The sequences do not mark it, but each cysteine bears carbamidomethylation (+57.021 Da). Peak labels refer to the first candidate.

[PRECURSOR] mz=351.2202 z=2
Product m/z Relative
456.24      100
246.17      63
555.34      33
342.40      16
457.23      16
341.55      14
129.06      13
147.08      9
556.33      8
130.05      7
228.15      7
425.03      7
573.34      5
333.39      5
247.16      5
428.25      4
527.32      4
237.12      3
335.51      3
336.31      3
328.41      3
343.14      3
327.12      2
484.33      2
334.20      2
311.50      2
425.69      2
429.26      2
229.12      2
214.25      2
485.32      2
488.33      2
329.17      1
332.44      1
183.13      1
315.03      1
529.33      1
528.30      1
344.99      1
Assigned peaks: y(2)+ = 246.17; b(4)+ = 343.14; b(5)+ = 456.24; b(6)+ = 527.32; y(2)-H2O+ = 228.15; y(5)-NH3+ = 484.33; a(5)+ = 428.25; parent-H2O++ = 342.40; b(5)+ M+1 = 457.23; b(6)+ M+1 = 528.30
Likeliest peptide: SIAALAR 15% / SLAAIAR 15% / none of these 70%
Mass alone cannot separate the I and L versions.
Observed mass: 700.426 Da

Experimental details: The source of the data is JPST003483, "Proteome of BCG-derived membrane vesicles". The analysed material came from Mycobacterium tuberculosis variant bovis BCG. Experimental condition: strain: BCG; material: membrane vesicles; extract: SDS-PAGE in-gel tryptic digest. The proteins underwent trypsin digestion. Recorded on LTQ Orbitrap Velos Pro. MS2 resolution: low (0.5 m/z tolerance).